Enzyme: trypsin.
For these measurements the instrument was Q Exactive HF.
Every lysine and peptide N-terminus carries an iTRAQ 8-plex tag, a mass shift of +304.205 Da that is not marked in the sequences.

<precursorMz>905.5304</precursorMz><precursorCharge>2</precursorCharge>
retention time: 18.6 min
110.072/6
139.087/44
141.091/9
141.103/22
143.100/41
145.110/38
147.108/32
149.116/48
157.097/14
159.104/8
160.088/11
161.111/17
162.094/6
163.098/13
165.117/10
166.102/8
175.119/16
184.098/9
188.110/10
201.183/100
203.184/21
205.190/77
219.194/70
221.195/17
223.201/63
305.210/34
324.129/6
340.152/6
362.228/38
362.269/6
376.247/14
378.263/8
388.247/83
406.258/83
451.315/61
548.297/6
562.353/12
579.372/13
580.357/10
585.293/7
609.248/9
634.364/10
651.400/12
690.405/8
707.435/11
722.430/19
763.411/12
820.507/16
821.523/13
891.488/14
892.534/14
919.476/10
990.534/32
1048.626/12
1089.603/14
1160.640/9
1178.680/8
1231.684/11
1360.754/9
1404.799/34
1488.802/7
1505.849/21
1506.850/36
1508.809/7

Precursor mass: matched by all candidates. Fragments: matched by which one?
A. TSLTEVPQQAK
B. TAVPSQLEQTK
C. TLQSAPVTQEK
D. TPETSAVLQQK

D fits best.

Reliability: 0.99
Fragment assignments:
ion	m/z
y1	451.315
y2	579.372
y3	707.435
y4	820.507
y8	1178.680
y10	1404.799
b1	406.258
b6	891.488
b7	990.534
b9	1231.684
y2-NH3	562.353
y3-NH3	690.405
a1	378.263
cleaved tag	305.210